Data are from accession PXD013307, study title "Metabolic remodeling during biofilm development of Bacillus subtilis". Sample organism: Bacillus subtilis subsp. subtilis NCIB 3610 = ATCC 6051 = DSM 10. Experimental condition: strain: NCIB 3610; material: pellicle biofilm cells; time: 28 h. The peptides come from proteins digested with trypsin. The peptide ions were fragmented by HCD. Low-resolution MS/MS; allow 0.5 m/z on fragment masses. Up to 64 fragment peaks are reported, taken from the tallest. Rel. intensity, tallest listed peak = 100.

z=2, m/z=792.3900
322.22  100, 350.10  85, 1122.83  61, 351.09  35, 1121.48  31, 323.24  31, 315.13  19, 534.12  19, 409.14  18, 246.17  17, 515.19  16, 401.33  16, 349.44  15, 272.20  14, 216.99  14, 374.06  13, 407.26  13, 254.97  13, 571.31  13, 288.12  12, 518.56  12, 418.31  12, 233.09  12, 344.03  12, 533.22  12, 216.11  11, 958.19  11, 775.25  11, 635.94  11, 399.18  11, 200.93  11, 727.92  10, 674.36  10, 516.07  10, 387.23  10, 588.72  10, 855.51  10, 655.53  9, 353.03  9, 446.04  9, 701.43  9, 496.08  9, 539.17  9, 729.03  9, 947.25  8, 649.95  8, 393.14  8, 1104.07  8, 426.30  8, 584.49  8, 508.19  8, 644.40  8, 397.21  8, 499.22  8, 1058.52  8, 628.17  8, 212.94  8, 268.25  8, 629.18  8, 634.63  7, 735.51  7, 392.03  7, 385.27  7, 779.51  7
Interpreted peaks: 246.17 y2+ +VK, 533.22 y5+ +SEA, 947.25 y9+, 1121.48 y11+ +SS, 350.10 b2+ +YW, 515.19 y5-H2O+, 322.22 a2+, 446.04 y4+ or y8++
Top candidate: YWISSGTQQSEAVK (high)
Mods: none; Molecular formula: C70H106N18O24; Mass error: +1.7 ppm; Explained intensity: 29%; Species: Bacillus subtilis; Observed mass: 1582.765 Da